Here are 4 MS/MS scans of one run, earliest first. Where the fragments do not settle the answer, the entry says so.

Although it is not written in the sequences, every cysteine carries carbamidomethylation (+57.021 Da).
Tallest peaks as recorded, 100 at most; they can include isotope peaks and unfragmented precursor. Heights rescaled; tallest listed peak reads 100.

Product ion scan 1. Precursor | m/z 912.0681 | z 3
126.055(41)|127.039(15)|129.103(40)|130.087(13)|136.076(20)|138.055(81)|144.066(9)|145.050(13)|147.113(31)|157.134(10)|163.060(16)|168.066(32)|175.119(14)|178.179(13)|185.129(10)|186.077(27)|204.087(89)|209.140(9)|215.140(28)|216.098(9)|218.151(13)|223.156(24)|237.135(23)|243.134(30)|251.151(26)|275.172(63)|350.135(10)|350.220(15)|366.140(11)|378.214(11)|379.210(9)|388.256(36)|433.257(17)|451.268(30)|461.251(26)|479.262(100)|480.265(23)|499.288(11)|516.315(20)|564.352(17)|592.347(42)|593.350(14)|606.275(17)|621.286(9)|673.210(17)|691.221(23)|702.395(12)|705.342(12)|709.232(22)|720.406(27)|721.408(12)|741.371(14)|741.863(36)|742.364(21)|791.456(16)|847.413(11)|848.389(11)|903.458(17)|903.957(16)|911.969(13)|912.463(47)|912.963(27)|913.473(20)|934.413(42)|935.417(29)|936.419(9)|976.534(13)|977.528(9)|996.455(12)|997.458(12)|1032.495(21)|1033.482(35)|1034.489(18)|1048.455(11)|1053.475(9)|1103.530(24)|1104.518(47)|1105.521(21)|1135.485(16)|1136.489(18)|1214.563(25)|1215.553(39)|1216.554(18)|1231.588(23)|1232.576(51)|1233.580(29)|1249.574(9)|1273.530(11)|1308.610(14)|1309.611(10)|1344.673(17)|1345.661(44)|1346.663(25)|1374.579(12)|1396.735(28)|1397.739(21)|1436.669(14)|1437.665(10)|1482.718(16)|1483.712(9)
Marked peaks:
* 175.119 = y1+ +R
* 621.286 = y5+
* 934.413 = y8+ +PSE
* 1048.455 = y9+ +N
* 1135.485 = y10+ +S
* 996.455 = b9+
* 1053.475 = b10+ +G
* 136.076 = Imm-Y
* 935.417 = y8+ iso1
* 936.419 = y8+ iso2
* 997.458 = b9+ iso1
* 1136.489 = y10+ iso1
Candidate: RGPNYTSGYGTN[Deamidated]SELSNPSETESER with an M+1 precursor
Confidence: 0.85

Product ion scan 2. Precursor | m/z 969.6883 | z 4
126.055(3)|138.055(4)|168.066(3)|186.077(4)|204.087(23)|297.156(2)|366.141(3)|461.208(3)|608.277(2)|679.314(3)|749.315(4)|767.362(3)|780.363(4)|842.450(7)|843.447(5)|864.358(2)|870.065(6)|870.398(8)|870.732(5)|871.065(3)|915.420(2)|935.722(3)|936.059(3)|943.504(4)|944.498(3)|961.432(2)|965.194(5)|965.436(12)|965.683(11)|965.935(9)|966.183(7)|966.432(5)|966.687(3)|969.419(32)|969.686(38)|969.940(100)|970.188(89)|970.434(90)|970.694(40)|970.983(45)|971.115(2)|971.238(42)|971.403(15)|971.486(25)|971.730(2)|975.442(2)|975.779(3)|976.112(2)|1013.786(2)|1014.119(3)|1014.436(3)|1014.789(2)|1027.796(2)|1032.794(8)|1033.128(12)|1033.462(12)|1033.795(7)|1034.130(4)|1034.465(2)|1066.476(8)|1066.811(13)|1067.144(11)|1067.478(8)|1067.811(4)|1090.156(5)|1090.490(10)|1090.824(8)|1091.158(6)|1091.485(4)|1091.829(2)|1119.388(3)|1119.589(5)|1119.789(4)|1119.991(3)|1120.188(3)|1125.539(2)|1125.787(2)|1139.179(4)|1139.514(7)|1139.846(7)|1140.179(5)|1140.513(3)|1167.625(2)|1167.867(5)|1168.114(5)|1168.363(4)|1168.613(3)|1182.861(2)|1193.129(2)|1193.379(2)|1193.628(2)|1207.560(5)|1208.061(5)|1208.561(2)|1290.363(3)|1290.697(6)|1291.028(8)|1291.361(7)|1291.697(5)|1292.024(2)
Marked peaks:
* 870.065 = y24+++
* 975.442 = y27+++ +STQ
* 1013.786 = y28+++ +D
* 1032.794 = y29+++ +G
* 1066.476 = y30+++ +T
* 1090.156 = y31+++ +A
* 1139.179 = y32+++ +F
* 461.208 = b4+
* 608.277 = b5+ +F
* 679.314 = b6+ +A
* 780.363 = b7+ +T
* 965.436 = parent-NH3++++
* 969.686 = parent++++
* 870.398 = y24+++ iso1
* 870.732 = y24+++ iso2
* 871.065 = y24+++ iso3
* 965.683 = parent-NH3++++ iso1
* 965.935 = parent-NH3++++ iso2
* 966.183 = parent-NH3++++ iso3
* 969.940 = parent++++ iso1
* 970.188 = parent++++ iso2
* 970.434 = parent++++ iso3
* 975.779 = y27+++ iso1
* 976.112 = y27+++ iso2
* 1014.119 = y28+++ iso1
* 1033.128 = y29+++ iso1
* 1033.462 = y29+++ iso2
* 1033.795 = y29+++ iso3
* 1066.811 = y30+++ iso1
* 1067.144 = y30+++ iso2
* 1067.478 = y30+++ iso3
* 1090.490 = y31+++ iso1
* 1090.824 = y31+++ iso2
* 1091.158 = y31+++ iso3
* 1139.514 = y32+++ iso1
* 1139.846 = y32+++ iso2
* 1140.179 = y32+++ iso3
Candidate: MSLEFATGDSTQPN[Deamidated]GGLSHTGTPKPPGVQM[Oxidation]DQPCCR
Confidence: 0.40
Lower-ranked matches: MSLEFATGDSTQPNGGLSHTGTPKPPGVQM[Oxidation]DQPCCR with an M+1 precursor (prob. 0.10); MSLEFATGDSTQPNGGLSHTGTPKPPGVQM[Oxidation]DQPCCR[Deamidated] (prob. 0.10); MSLEFATGDSTQPNGGLSHTGTPKPPGVQ[Deamidated]M[Oxidation]DQPCCR (prob. 0.05)

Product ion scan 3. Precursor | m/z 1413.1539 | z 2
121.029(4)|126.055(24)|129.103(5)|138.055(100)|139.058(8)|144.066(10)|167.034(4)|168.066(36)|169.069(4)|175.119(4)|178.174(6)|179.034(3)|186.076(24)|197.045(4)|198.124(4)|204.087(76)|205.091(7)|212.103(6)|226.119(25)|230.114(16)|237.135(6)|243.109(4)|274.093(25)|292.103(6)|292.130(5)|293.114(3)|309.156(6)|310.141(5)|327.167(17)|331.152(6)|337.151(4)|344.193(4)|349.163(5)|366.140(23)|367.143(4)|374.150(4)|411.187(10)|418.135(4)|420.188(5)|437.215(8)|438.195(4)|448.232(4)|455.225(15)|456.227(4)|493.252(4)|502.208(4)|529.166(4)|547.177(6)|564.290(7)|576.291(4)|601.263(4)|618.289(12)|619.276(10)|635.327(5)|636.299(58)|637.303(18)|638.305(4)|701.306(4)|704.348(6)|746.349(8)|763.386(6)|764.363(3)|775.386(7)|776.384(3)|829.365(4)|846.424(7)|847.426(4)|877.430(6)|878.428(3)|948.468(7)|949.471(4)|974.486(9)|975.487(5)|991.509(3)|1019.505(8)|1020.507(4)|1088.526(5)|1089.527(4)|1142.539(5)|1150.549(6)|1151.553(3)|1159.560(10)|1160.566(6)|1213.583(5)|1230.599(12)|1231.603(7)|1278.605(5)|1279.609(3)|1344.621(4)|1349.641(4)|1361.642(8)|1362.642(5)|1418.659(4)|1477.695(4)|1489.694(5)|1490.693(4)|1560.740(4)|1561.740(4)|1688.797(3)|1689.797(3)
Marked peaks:
* 310.141 = y2+ +QY
* 411.187 = y3+ +T
* 636.299 = y5+ +PQ
* 764.363 = y6+ +Q
* 212.103 = b2+ +NP
* 349.163 = b3+ +H
* 448.232 = b4+ +V
* 576.291 = b5+ +Q
* 704.348 = b6+ +Q
* 775.386 = b7+ +A
* 846.424 = b8+ +A
* 974.486 = b9+ +Q
* 1088.526 = b10+ +N
* 1159.560 = b11+ +A
* 1230.599 = b12+ +A
* 1361.642 = b13+ +M
* 1418.659 = b14+ +G
* 1489.694 = b15+ +A
* 1560.740 = b16+ +A
* 1688.797 = b17+ +Q
* 292.130 = y2-H2O+
* 293.114 = y2-NH3+
* 618.289 = y5-H2O+
* 619.276 = y5-NH3+
* 746.349 = y6-H2O+
* 331.152 = b3-H2O+
* 1142.539 = b11-NH3+
* 1213.583 = b12-NH3+
* 1344.621 = b13-NH3+
* 309.156 = internal-PQT-H2O
* 327.167 = internal-PQT
* 374.150 = internal-MNQ
* 455.225 = internal-QPQT
* 493.252 = internal-HVQQ
* 456.227 = internal-QPQT iso1
* 637.303 = y5+ iso1
* 638.305 = y5+ iso2
* 776.384 = b7+ iso1
* 847.426 = b8+ iso1
* 975.487 = b9+ iso1
* 1089.527 = b10+ iso1
* 1160.566 = b11+ iso1
* 1231.603 = b12+ iso1
* 1362.642 = b13+ iso1
* 1490.693 = b15+ iso1
* 1561.740 = b16+ iso1
* 1689.797 = b17+ iso1
Candidate: NPHVQQAAQNAAMGAAQGAMNQPQTQY
Confidence: 0.99

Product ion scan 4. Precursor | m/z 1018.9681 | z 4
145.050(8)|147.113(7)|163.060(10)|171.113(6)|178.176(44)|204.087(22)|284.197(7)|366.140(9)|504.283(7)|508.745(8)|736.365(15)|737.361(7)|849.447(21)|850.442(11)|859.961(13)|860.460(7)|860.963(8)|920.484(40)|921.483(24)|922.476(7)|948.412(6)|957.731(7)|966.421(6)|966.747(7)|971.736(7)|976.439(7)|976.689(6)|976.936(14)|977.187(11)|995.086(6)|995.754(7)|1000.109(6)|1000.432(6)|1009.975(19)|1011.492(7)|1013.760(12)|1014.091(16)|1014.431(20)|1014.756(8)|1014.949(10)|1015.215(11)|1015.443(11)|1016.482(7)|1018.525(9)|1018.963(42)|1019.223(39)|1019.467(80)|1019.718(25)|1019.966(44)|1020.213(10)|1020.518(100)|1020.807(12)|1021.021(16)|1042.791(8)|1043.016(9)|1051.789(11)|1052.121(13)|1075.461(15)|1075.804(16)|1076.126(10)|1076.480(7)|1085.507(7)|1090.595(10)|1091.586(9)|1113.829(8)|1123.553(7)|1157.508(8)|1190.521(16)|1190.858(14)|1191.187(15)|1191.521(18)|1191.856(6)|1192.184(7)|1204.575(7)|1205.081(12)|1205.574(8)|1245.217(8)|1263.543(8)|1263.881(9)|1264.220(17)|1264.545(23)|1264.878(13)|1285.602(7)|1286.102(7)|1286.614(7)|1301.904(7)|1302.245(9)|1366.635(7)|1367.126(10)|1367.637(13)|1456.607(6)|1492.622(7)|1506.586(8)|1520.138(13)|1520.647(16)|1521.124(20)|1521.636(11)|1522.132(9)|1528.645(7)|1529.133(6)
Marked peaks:
* 147.113 = y1+ +K
* 736.365 = y6+
* 849.447 = y7+ +L
* 920.484 = y8+ +A
* 1090.595 = y10+ +GI
* 1051.789 = y29+++
* 284.197 = b3+ +ILG
* 921.483 = y8+ iso1
* 1052.121 = y29+++ iso1
Candidate: ILGYTEDQVVS[Phospho]CDFNSNSHSSTFDAGAGIALNDNFVK
Confidence: 0.25
Lower-ranked matches: ILGYT[Phospho]EDQVVSCDFNSNSHSSTFDAGAGIALNDNFVK (prob. 0.15); ILGYTEDQVVSCDFNS[Phospho]NSHSSTFDAGAGIALNDNFVK (prob. 0.15); ILGYTEDQVVSCDFNSNS[Phospho]HSSTFDAGAGIALNDNFVK (prob. 0.10)

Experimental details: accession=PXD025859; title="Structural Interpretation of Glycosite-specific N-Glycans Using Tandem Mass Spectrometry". The study develops StrucGP, an algorithm for interpreting site-specific N-glycan structures on intact glycopeptides from tandem mass spectra. Intact glycopeptides from mouse brain, Drosophila cells and a mixture of four standard glycoproteins were analysed, using different combinations of desalting and enrichment columns and exoglycosidase digestions (sialidase, fucosidase, hexosaminidase, galactosidase) to validate the structure assignments. Experimental condition: organism: Mus musculus; material: brain; treatment: untreated; extract: MAX glycopeptide enrichment. Cleavage enzyme: trypsin. The fragmentation method was HCD, and the measurements were made on Orbitrap Fusion Lumos.